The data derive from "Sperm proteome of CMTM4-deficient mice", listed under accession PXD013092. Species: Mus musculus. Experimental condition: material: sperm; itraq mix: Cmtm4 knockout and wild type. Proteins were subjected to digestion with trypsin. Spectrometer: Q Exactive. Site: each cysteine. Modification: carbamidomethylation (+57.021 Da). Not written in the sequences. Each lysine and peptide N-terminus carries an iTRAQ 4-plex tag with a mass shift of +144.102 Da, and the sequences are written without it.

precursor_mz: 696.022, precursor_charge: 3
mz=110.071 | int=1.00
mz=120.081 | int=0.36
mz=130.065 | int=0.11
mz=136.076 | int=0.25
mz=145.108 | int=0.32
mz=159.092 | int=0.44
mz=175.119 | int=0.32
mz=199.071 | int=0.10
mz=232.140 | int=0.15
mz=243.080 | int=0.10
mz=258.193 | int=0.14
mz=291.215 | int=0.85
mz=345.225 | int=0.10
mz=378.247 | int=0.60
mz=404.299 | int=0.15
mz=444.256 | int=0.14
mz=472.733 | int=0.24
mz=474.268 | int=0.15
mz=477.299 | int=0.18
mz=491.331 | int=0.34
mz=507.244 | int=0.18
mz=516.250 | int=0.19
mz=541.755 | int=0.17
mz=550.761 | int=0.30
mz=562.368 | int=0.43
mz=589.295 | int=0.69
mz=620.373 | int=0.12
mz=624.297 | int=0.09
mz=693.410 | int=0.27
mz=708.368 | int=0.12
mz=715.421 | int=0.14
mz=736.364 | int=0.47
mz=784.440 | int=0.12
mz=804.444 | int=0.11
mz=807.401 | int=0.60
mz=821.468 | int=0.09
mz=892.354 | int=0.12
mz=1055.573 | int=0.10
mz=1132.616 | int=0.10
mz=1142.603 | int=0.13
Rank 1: SIEDFAHSSFQMALSK (prob. 0.99)
PTMs: only the fixed ones | Elemental formula: C87[13C]6H144N22[15N]2O28S | Intensity explained: 74% | Bonds covered: 14 of 15 | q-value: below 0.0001 | Protein's organism: Mus musculus | Precursor neutral mass: 2085.044 Da | Order taken from the database: S9-F10
Annotated peaks: 291.215 [y1]; 378.247 [y2]; 491.331 [y3]; 562.368 [y4]; 693.410 [y5]; 821.468 [y6]; 1055.573 [y8]; 1142.603 [y9]; 232.140 [b1]; 345.225 [b2]; 474.268 [b3]; 589.295 [b4]; 736.364 [b5]; 807.401 [b6]; 472.733 [b7^2+]; 516.250 [b8^2+]; 804.444 [y6-NH3]; 507.244 [b8-H2O^2+]; 550.761 [b9-H2O^2+]; 624.297 [b10-H2O^2+]; 708.368 [a5]; 110.071 [imm H]; 120.081 [imm F]; 145.108 [cleaved tag]